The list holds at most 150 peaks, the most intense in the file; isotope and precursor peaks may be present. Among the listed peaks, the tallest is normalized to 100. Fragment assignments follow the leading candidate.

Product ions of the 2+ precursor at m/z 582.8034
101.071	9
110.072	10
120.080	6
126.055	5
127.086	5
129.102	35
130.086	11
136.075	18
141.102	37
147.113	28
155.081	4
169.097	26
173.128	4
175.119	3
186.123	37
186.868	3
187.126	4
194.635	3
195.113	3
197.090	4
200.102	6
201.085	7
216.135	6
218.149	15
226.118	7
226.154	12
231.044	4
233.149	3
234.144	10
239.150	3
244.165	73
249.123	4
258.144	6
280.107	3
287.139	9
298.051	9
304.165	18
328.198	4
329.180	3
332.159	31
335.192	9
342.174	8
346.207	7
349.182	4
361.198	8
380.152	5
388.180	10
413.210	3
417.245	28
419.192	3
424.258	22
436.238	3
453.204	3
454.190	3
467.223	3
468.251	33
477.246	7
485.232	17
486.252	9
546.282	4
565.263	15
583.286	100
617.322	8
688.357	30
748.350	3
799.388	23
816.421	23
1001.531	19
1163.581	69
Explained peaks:
147.11 → y1 +K
218.15 → y2 +A
346.21 → y3 +Q
417.25 → y4 +A
546.28 → y5 +E
617.32 → y6 +A
688.36 → y7 +A
816.42 → y8 +Q
1001.53 → y9 +K[Carbamidomethyl]
349.18 → b2 +YK[Carbamidomethyl]
477.25 → b3 +Q
748.35 → b6 +AAE
129.10 → y1-H2O
130.09 → y1-NH3
328.20 → y3-H2O
329.18 → y3-NH3
799.39 → y8-NH3
332.16 → b2-NH3
101.07 → Q immonium
136.08 → Y immonium
Peptide call: YK[Carbamidomethyl]QAAEAQAK (90%)
PTMs: carbamidomethylation on K2
Monoisotopic mass: 1163.5935 Da
Mass error: -1.1 ppm
Cleavages seen: 9 of 9
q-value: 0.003
From protein: Nascent polypeptide-associated complex subunit alpha (DASC09_053080, A0AAV5QST2)
Protein positions: 80-89
Observed mass: 1163.592 Da
Stretches of unproven order: none

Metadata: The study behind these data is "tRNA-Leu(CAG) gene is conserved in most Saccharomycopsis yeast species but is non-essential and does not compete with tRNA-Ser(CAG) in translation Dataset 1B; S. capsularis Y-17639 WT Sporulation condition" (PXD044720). This one is from Saccharomycopsis capsularis. Recorded for this sample: strain: Y-17639; genotype: wild type; material: cells; medium: YM agar; time: 24 days; condition: sporulation. Cleavage enzyme: trypsin. Instrument of acquisition: Q Exactive. Fragment peaks have been charge-reduced to 1+ wherever their charge could be determined.